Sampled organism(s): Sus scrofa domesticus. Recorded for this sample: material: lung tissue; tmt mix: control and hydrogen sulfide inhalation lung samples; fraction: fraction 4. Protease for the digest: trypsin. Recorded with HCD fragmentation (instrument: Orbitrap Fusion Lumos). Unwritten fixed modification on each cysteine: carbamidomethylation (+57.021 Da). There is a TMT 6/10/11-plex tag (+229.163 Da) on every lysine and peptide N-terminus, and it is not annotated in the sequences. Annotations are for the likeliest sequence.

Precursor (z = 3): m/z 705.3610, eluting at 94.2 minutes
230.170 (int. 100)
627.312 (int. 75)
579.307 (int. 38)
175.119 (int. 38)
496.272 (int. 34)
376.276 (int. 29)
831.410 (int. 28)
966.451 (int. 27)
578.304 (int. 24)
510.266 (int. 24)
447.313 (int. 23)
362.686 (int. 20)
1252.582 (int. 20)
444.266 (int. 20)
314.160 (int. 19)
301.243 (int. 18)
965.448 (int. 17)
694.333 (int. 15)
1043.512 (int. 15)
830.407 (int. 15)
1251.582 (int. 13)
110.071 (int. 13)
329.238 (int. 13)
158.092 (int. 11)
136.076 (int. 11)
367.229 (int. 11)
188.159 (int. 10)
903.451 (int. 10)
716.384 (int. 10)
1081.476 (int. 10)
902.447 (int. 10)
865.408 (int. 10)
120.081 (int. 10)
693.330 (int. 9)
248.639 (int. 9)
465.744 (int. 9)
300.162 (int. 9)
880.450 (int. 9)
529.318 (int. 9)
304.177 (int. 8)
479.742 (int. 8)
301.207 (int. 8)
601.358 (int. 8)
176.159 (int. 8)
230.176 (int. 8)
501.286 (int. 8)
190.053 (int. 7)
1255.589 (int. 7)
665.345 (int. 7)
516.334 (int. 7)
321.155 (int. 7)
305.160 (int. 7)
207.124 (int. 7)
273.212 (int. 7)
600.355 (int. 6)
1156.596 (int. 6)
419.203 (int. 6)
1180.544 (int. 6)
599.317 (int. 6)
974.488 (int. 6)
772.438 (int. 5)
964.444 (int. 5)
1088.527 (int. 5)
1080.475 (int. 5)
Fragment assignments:
175.119 y1
510.266 y4
880.450 y8
1043.512 y9
1156.596 y10
367.229 b1
496.272 b2
248.639 b2²⁺
627.312 b3
314.160 b3²⁺
362.686 b4²⁺
479.742 b6²⁺
158.092 y1-NH3
321.155 y2-NH3
599.317 a3
110.071 Imm-H
136.076 Imm-Y
230.170 whole tag
Putative peptide: HEMPPHIYAIADTAYR
Confidence: very high, 99%
Modified residues: only the fixed ones
Molecular formula: C93[13C]4H145N24[15N]O26S
Backbone bonds with an ion: 9 of 15
Precursor neutral mass: 2113.061 Da